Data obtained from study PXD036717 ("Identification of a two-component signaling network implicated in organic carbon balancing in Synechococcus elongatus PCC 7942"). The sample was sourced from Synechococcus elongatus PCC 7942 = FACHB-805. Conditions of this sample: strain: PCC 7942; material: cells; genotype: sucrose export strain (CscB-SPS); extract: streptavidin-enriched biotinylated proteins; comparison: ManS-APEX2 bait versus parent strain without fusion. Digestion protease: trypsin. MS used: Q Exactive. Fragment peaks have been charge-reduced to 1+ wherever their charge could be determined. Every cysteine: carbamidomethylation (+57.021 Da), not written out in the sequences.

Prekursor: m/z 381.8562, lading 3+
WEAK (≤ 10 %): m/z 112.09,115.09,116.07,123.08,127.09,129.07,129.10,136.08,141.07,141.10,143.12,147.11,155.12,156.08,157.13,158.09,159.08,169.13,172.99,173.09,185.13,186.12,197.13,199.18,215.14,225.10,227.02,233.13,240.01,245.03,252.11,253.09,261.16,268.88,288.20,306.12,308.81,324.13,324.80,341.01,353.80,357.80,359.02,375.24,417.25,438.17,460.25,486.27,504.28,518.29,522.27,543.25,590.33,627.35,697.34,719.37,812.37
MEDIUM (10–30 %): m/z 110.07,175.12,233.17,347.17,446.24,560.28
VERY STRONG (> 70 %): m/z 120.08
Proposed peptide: FLADHNVGDR (0.99)
Elemental formula: C49H74N16O16; Calculated mass: 1142.5469 Da; Precursor mass error: -0.1 ppm; Share of listed intensity explained: 63%; Bonds covered: 6 of 9; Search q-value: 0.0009; From protein: Cytochrome b6-f complex iron-sulfur subunit (petC, Q31NV7); Location: 69-78
Assignments: {"imm. H": 110.07, "imm. R-NH3": 112.09, "imm. F": 120.08, "int(LA-CO)": 157.13, "y_1-NH3": 158.09, "y_1": 175.12, "int(LA)": 185.13, "int(DH-CO)": 225.10, "a_2": 233.17, "int(HN)": 252.11, "int(DH)": 253.09, "int(ADH)": 324.13, "y_3": 347.17, "int(ADHN)": 438.17, "y_4": 446.24, "y_5-NH3": 543.25, "y_5": 560.28, "y_6": 697.34, "y_7": 812.37}